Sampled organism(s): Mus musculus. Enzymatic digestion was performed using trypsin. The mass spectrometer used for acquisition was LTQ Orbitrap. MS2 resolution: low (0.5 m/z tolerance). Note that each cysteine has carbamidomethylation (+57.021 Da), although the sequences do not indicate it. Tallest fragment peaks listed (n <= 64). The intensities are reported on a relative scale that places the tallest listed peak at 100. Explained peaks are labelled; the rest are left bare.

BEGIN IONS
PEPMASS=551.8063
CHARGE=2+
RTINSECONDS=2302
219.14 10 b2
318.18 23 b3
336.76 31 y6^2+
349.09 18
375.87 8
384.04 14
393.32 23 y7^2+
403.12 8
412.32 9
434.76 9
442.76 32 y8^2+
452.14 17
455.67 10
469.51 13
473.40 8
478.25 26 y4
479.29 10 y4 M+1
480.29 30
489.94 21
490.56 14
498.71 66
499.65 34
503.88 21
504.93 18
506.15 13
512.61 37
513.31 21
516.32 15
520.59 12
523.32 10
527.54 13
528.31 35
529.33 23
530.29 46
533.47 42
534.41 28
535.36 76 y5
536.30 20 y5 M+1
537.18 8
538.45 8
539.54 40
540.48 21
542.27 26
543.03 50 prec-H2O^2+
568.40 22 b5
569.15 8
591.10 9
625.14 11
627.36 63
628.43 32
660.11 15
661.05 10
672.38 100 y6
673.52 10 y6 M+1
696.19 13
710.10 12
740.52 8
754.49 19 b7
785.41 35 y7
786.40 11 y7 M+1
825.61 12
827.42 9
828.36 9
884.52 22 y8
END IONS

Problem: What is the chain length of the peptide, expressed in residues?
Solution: 10 amino acid residues.

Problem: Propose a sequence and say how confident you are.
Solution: FAVLHGEAPR(+6) (99%)